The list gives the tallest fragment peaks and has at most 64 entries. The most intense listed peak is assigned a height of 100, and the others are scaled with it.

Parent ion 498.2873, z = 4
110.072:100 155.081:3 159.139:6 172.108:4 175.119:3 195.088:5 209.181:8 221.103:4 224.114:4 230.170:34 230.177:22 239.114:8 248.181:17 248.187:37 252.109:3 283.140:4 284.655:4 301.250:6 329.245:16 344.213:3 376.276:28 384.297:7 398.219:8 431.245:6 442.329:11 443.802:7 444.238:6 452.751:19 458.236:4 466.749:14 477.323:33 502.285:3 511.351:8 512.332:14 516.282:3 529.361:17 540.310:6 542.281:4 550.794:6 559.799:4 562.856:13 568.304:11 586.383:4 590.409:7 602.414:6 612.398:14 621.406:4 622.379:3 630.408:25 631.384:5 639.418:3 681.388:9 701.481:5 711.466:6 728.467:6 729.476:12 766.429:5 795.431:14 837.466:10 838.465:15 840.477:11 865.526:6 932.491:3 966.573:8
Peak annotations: [(376.276, "y1"), (477.323, "y2"), (590.409, "y3"), (837.466, "y13^2+"), (431.245, "b2"), (568.304, "b3"), (284.655, "b3^2+"), (681.388, "b4"), (795.431, "b5"), (398.219, "b5^2+"), (932.491, "b6"), (466.749, "b6^2+"), (516.282, "b7^2+"), (559.799, "b8^2+"), (458.236, "b6-17^2+"), (550.794, "b8-18^2+"), (540.310, "a3"), (283.140, "int PGQ"), (110.072, "immonium H"), (230.170, "cleaved tag")]
Matches: {"(tmt)-SNHLNHVSPGQLTK(tmt)": "confident, 99%"}
Modifications: a TMT 6/10/11-plex tag on the N-terminus and a TMT 6/10/11-plex tag on K14; Calculated mass: 1989.1162 Da; Precursor error: +2.0 ppm; Cleavages seen: 11 of 13; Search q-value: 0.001; From protein: Cyclin-Y-like protein 1 (CCNYL1, Q8N7R7); Protein positions: 105-118; Taxon: Homo sapiens; Precursor neutral mass: 1989.120 Da; Residues the ladder does not order: P9-Q11

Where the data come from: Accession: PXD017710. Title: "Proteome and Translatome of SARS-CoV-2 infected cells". Organism(s): Homo sapiens. The protease used was trypsin. Measured on Q Exactive HF (HCD).